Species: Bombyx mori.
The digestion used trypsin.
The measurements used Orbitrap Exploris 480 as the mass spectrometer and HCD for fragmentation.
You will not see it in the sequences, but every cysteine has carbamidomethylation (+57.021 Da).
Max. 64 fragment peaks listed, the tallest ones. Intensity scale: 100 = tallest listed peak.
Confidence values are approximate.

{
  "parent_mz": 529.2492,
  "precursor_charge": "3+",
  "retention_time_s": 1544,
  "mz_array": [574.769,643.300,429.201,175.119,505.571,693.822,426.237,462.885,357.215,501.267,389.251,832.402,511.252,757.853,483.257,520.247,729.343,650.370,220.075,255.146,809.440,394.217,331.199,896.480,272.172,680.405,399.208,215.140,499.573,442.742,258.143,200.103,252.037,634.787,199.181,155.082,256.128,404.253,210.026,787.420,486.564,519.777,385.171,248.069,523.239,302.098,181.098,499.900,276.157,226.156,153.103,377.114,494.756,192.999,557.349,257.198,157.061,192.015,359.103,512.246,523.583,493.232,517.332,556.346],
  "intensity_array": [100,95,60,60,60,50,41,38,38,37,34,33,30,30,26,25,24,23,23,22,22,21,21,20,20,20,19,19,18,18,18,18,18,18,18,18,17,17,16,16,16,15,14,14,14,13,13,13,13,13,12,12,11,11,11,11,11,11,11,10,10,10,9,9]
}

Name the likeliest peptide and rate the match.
{"AGATHCRPCADTLR": "99%"}

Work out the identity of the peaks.
574.769  y9^2
643.300  y10^2
175.119  y1
505.571  y13^3
693.822  y11^2
462.885  y11^3
389.251  y3
832.402  y7
757.853  y13^2
729.343  y12^2
200.103  b3
634.787  y10-17^2
486.564  y12^3
494.756  y8^2
Probably mixed in: CSEYLKEK (2+, m/z 528.76): b2 248.069, y2 276.157, b3 377.114, y3 404.253, y4 517.332, y6 809.440, y7 896.480